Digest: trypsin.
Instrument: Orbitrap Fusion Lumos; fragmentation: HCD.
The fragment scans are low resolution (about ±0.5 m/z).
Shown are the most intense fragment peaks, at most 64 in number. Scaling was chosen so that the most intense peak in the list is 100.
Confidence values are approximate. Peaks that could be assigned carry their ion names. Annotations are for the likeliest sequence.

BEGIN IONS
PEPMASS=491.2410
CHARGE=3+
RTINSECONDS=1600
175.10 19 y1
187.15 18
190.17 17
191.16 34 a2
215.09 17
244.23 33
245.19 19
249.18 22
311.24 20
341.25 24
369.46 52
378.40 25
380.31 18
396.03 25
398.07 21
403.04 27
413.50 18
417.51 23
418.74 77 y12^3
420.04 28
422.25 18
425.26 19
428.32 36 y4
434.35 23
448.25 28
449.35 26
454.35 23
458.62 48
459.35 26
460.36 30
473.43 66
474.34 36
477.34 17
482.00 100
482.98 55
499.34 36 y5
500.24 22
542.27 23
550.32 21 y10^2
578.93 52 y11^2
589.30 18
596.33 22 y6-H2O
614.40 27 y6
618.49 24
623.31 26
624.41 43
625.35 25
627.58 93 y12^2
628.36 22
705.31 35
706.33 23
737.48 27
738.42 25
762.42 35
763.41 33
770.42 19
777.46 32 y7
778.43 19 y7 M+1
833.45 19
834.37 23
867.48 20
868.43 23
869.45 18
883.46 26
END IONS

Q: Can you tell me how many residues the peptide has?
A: Residue count: 14.

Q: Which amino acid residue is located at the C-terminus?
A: R, that is, arginine.

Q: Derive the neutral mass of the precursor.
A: Computed: 1470.701 Da. Method: (m/z − 1.00728) × 3.

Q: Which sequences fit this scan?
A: FAPGNAHYDAPVGR
Estimated probability: 99%

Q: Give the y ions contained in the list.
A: y1, y4, y5, y6, y7, y10, y11 and y12.

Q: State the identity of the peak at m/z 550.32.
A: The peak at m/z 550.32 comes from y10^2, that is, the last 10 residues (NAHYDAPVGR), charge 2+.

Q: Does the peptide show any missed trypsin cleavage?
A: Missed cleavages: none.